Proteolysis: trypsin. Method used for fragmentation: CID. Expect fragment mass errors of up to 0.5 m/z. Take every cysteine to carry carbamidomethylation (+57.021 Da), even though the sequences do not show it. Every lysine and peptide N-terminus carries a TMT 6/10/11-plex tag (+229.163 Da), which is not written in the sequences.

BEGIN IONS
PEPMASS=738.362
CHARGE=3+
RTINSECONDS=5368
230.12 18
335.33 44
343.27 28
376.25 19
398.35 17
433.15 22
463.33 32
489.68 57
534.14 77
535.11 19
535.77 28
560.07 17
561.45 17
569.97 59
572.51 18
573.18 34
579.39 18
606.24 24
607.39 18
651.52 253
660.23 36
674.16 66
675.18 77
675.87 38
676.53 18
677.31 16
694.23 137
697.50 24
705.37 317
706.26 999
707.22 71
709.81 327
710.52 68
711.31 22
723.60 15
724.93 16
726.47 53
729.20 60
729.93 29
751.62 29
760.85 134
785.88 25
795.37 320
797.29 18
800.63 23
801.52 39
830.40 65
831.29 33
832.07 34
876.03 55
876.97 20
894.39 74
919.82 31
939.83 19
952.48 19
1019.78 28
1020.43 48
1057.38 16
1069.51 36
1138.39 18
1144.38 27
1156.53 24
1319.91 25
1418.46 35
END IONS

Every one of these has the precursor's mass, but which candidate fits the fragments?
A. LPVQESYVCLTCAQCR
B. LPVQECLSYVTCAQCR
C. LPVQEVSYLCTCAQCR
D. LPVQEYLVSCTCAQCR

Answer: B (LPVQECLSYVTCAQCR). Matched ions (b and y): 9 for A, 15 for B, 10 for C and 8 for D.

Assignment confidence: very high
Peak identities: 335.33 y2+, 463.33 y3+, 534.14 y4+, 694.23 y5+, 795.37 y6+, 894.39 y7+, 1057.38 y8+, 1144.38 y9+, 343.27 b1+, 1069.51 b7+, 1156.53 b8+, 660.23 b9++, 760.85 b11++, 876.03 b13++, 569.97 b8-H2O++, 651.52 b9-H2O++, 535.11 y4+ isotope